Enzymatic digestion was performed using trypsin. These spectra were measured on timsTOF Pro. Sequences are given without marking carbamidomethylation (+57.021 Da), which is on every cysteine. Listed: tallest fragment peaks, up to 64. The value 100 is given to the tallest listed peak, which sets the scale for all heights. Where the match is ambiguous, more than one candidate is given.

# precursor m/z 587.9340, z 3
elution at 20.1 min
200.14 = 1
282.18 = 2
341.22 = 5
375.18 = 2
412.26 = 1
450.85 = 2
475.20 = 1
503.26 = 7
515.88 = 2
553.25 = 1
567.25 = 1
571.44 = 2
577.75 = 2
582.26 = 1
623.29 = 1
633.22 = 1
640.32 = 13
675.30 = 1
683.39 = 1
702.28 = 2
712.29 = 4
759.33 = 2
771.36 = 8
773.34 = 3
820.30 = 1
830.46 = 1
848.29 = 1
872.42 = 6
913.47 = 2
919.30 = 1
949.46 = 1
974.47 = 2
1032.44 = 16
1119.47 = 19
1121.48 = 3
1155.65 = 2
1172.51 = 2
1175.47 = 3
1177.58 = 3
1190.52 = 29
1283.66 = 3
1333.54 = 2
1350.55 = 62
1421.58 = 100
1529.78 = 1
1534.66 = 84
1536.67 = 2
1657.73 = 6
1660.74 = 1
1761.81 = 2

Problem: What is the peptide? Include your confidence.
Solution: NLLACASCTMHGAEAR
How sure: 0.99

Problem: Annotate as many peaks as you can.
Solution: y5 at 503.26 | y6 at 640.32 | y7 at 771.36 | y8 at 872.42 | y9 at 1032.44 | y10 at 1119.47 | y11 at 1190.52 | y12 at 1350.55 | y13 at 1421.58 | y14 at 1534.66 | b3 at 341.22 | b4 at 412.26 | y6-NH3 at 623.29 | y11-H2O at 1172.51 | y12-NH3 at 1333.54 | y13-H2O^2 at 702.28 | y14-NH3^2 at 759.33 | a2 at 200.14 | precursor-NH3^3 at 582.26

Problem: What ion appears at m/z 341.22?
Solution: You are looking at b3 at m/z 341.22, which corresponds to the first 3 residues (NLL), charge 1+.